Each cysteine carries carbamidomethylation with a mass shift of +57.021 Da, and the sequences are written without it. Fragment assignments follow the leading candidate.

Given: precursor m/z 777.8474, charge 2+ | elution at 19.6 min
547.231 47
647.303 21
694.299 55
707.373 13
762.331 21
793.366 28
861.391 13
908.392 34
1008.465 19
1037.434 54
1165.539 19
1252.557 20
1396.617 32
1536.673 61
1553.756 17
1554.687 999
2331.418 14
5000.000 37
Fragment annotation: y4 at 547.231 | y5 +F at 694.299 | y6 +V at 793.366 | y7 +D at 908.392 | y8 +E at 1037.434 | y9 +K at 1165.539 | y10 +S at 1252.557 | y12 +GS at 1396.617 | b7 at 647.303 | b8 +D at 762.331 | b9 +V at 861.391 | b10 +F at 1008.465 | parent at 1554.687
Suggested sequence: SAGSSKEDVFPCDR
ID confidence: 0.99
Elemental formula: C63H99N19O25S; Calculated mass: 1553.6780 Da; Error: +1.4 ppm; Matched intensity: 91%; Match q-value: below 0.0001; Residues the ladder does not order: S1-A2, G3-S4, P11-R14

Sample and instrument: Sample species: Adineta vaga. Conditions of this sample: material: whole animal soluble protein extract. Digestion protease: trypsin. Tandem mass spectra were obtained on timsTOF Pro.